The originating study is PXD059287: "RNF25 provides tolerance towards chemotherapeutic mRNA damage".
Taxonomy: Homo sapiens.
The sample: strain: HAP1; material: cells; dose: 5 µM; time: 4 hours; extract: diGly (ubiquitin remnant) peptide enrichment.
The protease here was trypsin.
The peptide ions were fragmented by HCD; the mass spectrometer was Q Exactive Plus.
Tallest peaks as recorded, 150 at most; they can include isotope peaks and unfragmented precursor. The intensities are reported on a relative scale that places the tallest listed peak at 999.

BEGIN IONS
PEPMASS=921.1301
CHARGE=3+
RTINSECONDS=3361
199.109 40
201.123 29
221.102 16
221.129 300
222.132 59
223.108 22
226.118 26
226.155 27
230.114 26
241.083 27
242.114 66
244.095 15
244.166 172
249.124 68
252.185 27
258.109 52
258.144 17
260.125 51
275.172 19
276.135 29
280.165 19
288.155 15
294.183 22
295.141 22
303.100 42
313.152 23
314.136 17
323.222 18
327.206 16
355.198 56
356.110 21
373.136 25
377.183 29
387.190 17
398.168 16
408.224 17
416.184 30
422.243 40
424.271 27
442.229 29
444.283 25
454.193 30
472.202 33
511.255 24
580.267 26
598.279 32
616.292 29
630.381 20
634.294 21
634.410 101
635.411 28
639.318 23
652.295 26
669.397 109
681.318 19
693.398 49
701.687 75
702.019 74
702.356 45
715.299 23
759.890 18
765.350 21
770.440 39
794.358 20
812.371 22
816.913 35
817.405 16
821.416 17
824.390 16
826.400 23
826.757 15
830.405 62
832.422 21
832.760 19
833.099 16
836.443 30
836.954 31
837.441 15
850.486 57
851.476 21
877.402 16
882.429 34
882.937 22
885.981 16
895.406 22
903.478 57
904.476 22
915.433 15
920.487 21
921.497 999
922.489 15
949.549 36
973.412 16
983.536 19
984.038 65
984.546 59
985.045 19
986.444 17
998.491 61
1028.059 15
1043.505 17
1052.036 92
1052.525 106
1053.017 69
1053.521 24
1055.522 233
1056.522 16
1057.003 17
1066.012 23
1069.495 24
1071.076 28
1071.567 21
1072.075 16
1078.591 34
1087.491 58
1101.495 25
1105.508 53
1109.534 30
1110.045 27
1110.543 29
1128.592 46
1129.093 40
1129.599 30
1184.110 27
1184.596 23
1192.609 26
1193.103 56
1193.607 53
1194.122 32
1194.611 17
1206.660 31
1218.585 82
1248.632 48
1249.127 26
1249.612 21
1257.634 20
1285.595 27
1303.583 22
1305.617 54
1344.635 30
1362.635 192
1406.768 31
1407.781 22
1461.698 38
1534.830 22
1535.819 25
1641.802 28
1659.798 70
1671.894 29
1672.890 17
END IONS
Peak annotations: 221.129 = a2, 222.132 = a2 M+1, 249.124 = b2, 252.185 = y2, 314.136 = int. SEP, 323.222 = y3, 373.136 = int. QED, 377.183 = b3, 424.271 = y4, 634.410 = y6, 635.411 = y6 M+1, 836.443 = y15(2+), 850.486 = y8, 885.981 = y16(2+), 949.549 = y9, 973.412 = b9-H2O, 984.038 = y18(2+), 984.546 = y18(2+) M+1, 985.045 = y18(2+) M+2, 1071.076 = y20(2+), 1078.591 = y10, 1128.592 = y21(2+), 1129.093 = y21(2+) M+1, 1129.599 = y21(2+) M+2, 1184.110 = y22-H2O(2+), 1184.596 = y22-NH3(2+), 1193.103 = y22(2+), 1193.607 = y22(2+) M+1, 1206.660 = y11, 1248.632 = y23-NH3(2+), 1249.127 = y23-NH3(2+) M+1, 1406.768 = y13, 1407.781 = y13 M+1, 1534.830 = y14, 1671.894 = y15, 1672.890 = y15 M+1
Interpretation: TFQEDSSPVVHQSLQEVSEPLTATK[Label:2H(4)] [99%]
Modified residues: a SILAC label on K25; Formula: C119H185[2H]4N31O44; Precursor error: -2.6 ppm; Cleavages seen: 17 of 24; Observed mass: 2760.368 Da; Order not fixed by the main ion series: T1-F2, P8-V9, S13-L14, S18-E19, P20-L21, T24-K25